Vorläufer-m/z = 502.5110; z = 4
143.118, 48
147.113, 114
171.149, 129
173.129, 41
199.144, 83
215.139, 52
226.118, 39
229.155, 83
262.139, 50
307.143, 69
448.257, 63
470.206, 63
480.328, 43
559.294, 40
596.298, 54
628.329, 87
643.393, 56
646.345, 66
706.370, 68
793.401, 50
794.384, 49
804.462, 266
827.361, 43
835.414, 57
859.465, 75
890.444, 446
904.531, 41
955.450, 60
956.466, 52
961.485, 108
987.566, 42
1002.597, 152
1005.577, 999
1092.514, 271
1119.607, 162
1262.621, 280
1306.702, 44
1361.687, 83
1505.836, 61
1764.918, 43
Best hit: KLDSTTVAVHKDEIYC(cam)K
P(correct): 0.99
Mods: carbamidomethylation on C16; Molecular formula: C87H143N23O29S; Mass error: +0.3 ppm; Matched intensity: 26%; Cleavages seen: 9 of 16; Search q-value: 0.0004; Protein: LIM zinc-binding domain-containing protein (NEMVEDRAFT_v1g214299, A7SLW0); Residues: 121-137; Organism: Nematostella vectensis; Stretches of unproven order: K1-T6, D12-I14
Assignments:
143.118, 48 "none"
147.113, 114 "y1"
171.149, 129 "none"
173.129, 41 "none"
199.144, 83 "none"
215.139, 52 "none"
226.118, 39 "none"
229.155, 83 "none"
262.139, 50 "none"
307.143, 69 "y2"
448.257, 63 "none"
470.206, 63 "y3"
480.328, 43 "none"
559.294, 40 "none"
596.298, 54 "y9^2+"
628.329, 87 "b6-H2O"
643.393, 56 "none"
646.345, 66 "b6"
706.370, 68 "none"
793.401, 50 "none"
794.384, 49 "none"
804.462, 266 "none"
827.361, 43 "y6"
835.414, 57 "none"
859.465, 75 "none"
890.444, 446 "none"
904.531, 41 "none"
955.450, 60 "y7"
956.466, 52 "none"
961.485, 108 "none"
987.566, 42 "none"
1002.597, 152 "none"
1005.577, 999 "none"
1092.514, 271 "y8"
1119.607, 162 "none"
1262.621, 280 "y10"
1306.702, 44 "none"
1361.687, 83 "y11"
1505.836, 61 "none"
1764.918, 43 "none"

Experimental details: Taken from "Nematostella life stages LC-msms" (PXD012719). The sample derives from Nematostella vectensis. Eggs dejellied with cysteine; lysis in 8 M urea/ammonium bicarbonate, DTT/iodoacetamide, trypsin digestion, C18 StageTip desalting; nanoUHPLC 180-min gradient on 50 cm PepMap C18, Q Exactive Plus, data-dependent top-15 HCD. Proteolysis: trypsin. Charge deconvolution was applied to those fragments whose charge was readable.